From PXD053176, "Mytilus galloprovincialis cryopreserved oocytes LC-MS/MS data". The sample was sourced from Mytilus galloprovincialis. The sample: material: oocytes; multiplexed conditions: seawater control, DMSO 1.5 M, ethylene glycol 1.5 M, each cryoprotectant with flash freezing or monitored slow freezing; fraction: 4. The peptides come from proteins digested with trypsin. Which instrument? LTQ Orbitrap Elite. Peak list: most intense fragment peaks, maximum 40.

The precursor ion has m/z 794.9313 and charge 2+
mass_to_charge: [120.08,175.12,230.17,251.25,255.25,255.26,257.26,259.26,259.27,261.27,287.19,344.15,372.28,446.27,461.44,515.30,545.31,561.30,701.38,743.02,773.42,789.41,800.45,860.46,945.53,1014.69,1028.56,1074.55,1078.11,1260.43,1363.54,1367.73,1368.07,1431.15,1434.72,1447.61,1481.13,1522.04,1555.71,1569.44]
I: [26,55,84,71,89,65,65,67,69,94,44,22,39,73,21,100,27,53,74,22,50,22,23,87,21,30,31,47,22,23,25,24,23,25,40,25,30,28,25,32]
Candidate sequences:
* (+229.16)-GIDWVIDDIASR - confident
Mods: a TMT 6/10/11-plex tag on the N-terminus
Elemental formula: C68[13C]4H114N17[15N]O22
Precursor error: +1.3 ppm
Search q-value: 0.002
Neutral mass: 1587.848 Da
Order not shown by the fragments: I2-D3, I6-D7, I9-S11
Peaks accounted for: 175.12: y1, 230.17: whole tag, 287.19: b1, 344.15: internal IDD, 372.28: a2, 446.27: y4, 515.30: b3, 561.30: y5, 701.38: b4, 789.41: y7, 800.45: b5, 1028.56: b7, 1074.55: y9